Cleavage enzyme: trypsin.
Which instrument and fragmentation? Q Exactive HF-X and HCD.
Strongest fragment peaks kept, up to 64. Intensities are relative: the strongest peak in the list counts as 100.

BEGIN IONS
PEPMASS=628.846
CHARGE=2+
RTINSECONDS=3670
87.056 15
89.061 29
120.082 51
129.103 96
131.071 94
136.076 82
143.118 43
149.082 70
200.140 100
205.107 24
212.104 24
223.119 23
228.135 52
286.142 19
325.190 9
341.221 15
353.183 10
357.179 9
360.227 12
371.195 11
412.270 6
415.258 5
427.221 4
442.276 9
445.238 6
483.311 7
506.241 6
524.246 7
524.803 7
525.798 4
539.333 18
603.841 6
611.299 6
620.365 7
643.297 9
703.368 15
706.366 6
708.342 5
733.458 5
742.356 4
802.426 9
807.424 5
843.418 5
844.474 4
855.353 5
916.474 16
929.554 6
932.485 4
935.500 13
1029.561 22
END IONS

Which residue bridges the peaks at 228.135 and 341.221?
For a gap of 113.086, the match is leucine or isoleucine (L/I), with residue mass 113.084.

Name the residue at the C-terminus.
Lysine (K)

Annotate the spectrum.
  360.227 y3 +VNK
  703.368 y6 +VDE
  802.426 y7 +V
  916.474 y8 +N
  1029.561 y9 +L
  228.135 b2 +NI
  341.221 b3 +L
  129.103 y1-H2O
  87.056 a1
  200.140 a2

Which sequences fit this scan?
NILNVVDEVNK
Certainty: 99%